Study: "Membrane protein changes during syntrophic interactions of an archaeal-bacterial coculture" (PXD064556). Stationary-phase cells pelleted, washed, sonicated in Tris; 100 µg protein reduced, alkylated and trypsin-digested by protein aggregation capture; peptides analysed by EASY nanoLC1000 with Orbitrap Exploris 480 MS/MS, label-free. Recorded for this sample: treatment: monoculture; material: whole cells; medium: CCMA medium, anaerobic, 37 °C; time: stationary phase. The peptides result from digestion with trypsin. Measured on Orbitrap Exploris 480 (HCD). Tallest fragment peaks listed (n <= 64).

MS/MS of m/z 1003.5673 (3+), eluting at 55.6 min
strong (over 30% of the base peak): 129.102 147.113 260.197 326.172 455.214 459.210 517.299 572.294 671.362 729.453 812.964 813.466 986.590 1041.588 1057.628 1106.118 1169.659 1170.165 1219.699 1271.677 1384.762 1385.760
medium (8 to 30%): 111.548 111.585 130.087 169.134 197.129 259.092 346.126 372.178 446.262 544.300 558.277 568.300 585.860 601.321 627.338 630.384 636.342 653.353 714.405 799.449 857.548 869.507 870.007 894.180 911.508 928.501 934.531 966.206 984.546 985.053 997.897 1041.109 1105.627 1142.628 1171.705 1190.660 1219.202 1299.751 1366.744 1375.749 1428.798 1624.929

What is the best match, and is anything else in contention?
- LSEELVKELTELPVEELAEKVIAGEIK, confident, 99%

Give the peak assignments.
147.113 (y1+ +K) | 260.197 (y2+ +I) | 446.262 (y4+ +GE) | 517.299 (y5+ +A) | 630.384 (y6+ +I) | 729.453 (y7+ +V) | 857.548 (y8+ +K) | 986.590 (y9+ +E) | 1057.628 (y10+ +A) | 585.860 (y11++ +L) | 1299.751 (y12+ +E) | 1428.798 (y13+ +E) | 1624.929 (y15+ +PV) | 812.964 (y15++) | 869.507 (y16++ +L) | 984.546 (y18++ +TE) | 1169.659 (y21++ +KEL) | 1219.202 (y22++ +V) | 459.210 (b4+) | 572.294 (b5+ +L) | 671.362 (b6+ +V) | 928.501 (b8+ +KE) | 1041.588 (b9+ +L) | 1142.628 (b10+ +T) | 1271.677 (b11+ +E) | 636.342 (b11++) | 1384.762 (b12+ +L) | 129.102 (y1-H2O+) | 130.087 (y1-NH3+) | 653.353 (b6-H2O+) | 627.338 (b11-H2O++) | 1366.744 (b12-H2O+) | 544.300 (a5+) | 169.134 (internal PV-CO) | 197.129 (internal PV) | 259.092 (internal EE) | 326.172 (internal PVE) | 346.126 (internal SEE) | 372.178 (internal EEL) | 455.214 (internal PVEE) | 568.300 (internal PVEEL) | 813.466 (y15++ iso1) | 870.007 (y16++ iso1) | 985.053 (y18++ iso1) | 1170.165 (y21++ iso1) | 1385.760 (b12+ iso1)